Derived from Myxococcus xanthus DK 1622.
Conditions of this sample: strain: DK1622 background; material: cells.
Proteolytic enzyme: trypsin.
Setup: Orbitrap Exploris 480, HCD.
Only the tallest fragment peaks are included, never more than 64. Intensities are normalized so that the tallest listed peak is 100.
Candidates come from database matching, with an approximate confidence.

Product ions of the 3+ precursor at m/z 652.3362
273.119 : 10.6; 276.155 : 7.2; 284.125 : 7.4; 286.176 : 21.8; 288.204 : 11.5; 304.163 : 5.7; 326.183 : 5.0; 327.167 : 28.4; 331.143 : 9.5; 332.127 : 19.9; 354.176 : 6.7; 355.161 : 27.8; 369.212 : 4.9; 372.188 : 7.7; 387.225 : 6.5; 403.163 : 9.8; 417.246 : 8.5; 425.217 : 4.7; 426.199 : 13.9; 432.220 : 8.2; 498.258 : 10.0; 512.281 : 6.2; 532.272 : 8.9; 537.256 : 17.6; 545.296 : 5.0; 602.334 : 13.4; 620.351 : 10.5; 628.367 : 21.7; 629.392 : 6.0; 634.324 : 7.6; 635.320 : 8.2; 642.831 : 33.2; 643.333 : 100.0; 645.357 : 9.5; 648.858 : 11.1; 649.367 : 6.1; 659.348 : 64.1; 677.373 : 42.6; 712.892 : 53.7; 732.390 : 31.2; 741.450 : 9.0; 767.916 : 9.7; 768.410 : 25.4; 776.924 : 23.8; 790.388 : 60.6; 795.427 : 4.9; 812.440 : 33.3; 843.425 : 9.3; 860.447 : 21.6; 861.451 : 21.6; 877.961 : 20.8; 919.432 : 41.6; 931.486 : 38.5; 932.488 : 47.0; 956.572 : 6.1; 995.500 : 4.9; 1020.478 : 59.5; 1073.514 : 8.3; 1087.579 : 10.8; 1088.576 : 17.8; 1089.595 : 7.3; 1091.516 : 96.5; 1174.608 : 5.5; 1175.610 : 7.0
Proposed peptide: AEMAQAGGPDASKLPAALEK
Match confidence: 99%
Lower-ranked matches: none
PTMs: none | Theoretical neutral mass: 1953.9830 Da | Precursor mass error: +1.9 ppm | Explained intensity: 25% | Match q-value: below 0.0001 | Protein's organism: Myxococcus xanthus | Observed mass: 1953.987 Da | Residues whose order the peaks leave open: A1-E2, P9-A11, S12-K13, P15-L18, E19-K20
Assignments: 276.155 y2+; 284.125 PDA internal; 331.143 MAQ internal; 332.127 b3+; 403.163 b4+; 620.351 y12++; 628.367 y6+; 648.858 y13++; 677.373 y14++; 712.892 y15++; 741.450 y7+; 767.916 y16-H2O++; 768.410 y16-NH3++; 776.924 y16++; 812.440 y17++; 877.961 y18++; 956.572 y9+
Probable co-eluting peptide: QSGVAQSIDELR [z=2] - 273.119 b3+; 288.204 y2+; 372.188 b4+; 417.246 y3+; 532.272 y4+; 645.357 y5+; 732.390 y6+; 860.447 y7+; 931.486 y8+; 1087.579 y10+; 1174.608 y11+